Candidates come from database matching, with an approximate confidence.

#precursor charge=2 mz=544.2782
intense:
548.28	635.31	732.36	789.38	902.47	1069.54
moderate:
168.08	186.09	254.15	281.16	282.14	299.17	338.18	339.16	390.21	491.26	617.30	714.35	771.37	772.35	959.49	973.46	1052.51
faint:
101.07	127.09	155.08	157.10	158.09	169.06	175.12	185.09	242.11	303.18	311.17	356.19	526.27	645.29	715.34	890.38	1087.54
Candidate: QGLGPSGTSGAR
Conf.: confident, 99%
Could also be: none
Intensity explained: 78%
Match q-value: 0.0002
Measured neutral mass: 1086.542 Da
Residues whose order the peaks leave open: G10-A11
Ions assigned:
y9 789.38
y8 732.36
y6 548.28
y7 635.31
y10 902.47
b3 299.17
b3-NH3 282.14
b2 186.09
y9-H2O 771.37
b2-H2O 168.08
y11 959.49
y4 390.21
y7-H2O 617.30
y9-NH3 772.35
y8-H2O 714.35
b4-H2O 338.18
y5 491.26
b4-NH3 339.16
b3-H2O 281.16
y1 175.12
int. GP-CO 127.09
y3 303.18
a2 158.09
b4 356.19
a1 101.07
b2-NH3 169.06
int. GP 155.08
int. PS-CO 157.10
int. GPS 242.11
y8-NH3 715.34
int. PS 185.09
parent 1087.54

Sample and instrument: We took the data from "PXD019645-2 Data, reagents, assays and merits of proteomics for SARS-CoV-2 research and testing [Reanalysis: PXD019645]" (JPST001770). enzyme=trypsin. Acquisition instrument: Orbitrap Fusion Lumos.